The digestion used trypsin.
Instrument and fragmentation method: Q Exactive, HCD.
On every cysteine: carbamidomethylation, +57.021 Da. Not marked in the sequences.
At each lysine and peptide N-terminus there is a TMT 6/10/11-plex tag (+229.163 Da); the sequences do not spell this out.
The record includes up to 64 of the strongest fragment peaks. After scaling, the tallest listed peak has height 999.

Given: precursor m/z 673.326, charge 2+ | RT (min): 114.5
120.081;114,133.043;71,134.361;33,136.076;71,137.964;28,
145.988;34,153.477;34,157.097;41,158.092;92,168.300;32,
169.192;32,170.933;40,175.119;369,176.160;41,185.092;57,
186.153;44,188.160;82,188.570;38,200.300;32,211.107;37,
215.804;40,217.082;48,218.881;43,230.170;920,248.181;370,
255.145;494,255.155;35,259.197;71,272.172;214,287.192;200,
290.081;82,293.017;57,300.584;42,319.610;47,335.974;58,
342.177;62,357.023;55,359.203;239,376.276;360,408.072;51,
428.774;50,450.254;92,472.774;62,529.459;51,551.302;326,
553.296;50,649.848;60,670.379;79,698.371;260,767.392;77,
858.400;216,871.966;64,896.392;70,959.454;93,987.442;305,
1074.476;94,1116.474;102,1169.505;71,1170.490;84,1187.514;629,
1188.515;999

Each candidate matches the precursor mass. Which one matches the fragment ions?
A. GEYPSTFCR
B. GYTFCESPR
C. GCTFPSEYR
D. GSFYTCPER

B fits best. Matched b and y ions: 2 for A, 11 for B, 2 for C and 2 for D.

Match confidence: 0.99
Assigned peaks:
- 120.081: Imm-F
- 133.043: Imm-C(cam)
- 136.076: Imm-Y
- 158.092: y1-NH3
- 175.119: y1
- 230.170: intact tag
- 255.145: y2-NH3
- 259.197: a1
- 272.172: y2
- 287.192: b1
- 342.177: y3-NH3
- 359.203: y3
- 450.254: b2
- 551.302: b3
- 670.379: a4
- 698.371: b4
- 858.400: b5
- 896.392: y7
- 959.454: a6
- 987.442: b6
- 1074.476: b7